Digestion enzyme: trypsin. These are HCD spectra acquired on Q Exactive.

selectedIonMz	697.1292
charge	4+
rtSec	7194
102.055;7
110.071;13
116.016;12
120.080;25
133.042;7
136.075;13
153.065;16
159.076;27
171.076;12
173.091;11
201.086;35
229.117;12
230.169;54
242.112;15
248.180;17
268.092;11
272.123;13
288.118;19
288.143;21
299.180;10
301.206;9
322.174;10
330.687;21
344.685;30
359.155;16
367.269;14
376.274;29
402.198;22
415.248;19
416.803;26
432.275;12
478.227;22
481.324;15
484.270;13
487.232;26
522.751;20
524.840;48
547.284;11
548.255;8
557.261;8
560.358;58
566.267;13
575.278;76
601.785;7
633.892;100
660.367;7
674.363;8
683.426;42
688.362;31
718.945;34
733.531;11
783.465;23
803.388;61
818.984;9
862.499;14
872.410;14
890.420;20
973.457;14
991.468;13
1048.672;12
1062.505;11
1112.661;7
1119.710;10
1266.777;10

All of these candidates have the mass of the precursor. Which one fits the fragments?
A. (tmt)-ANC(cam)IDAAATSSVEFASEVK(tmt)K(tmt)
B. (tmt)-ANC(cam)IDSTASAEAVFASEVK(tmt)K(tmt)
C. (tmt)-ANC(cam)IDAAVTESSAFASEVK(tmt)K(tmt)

B.

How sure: very strong, 99%
Fragment matches: 102.055 [E immonium] | 120.080 [F immonium] | 133.042 [C(cam) immonium] | 159.076 [int(AS)] | 173.091 [int(TA)] | 201.086 [int(AE)] | 229.117 [int(ID)] | 230.169 [tag ion] | 272.123 [int(AEA)] | 288.118 [int(SAE)] | 301.206 [b1] | 359.155 [int(ASAE)] | 367.269 [y2 2+] | 376.274 [y1] | 415.248 [b2] | 416.803 [y3 2+] | 481.324 [y4 2+] | 524.840 [y5 2+] | 547.284 [a3] | 560.358 [y6 2+] | 575.278 [b3] | 633.892 [y7 2+] | 660.367 [a4] | 683.426 [y8 2+] | 688.362 [b4] | 718.945 [y9 2+] | 733.531 [y2] | 783.465 [y10 2+] | 803.388 [b5] | 818.984 [y11 2+] | 862.499 [y12 2+] | 872.410 [b6-H2O] | 890.420 [b6] | 973.457 [b7-H2O] | 991.468 [b7] | 1048.672 [y5] | 1062.505 [b8] | 1119.710 [y6] | 1266.777 [y7]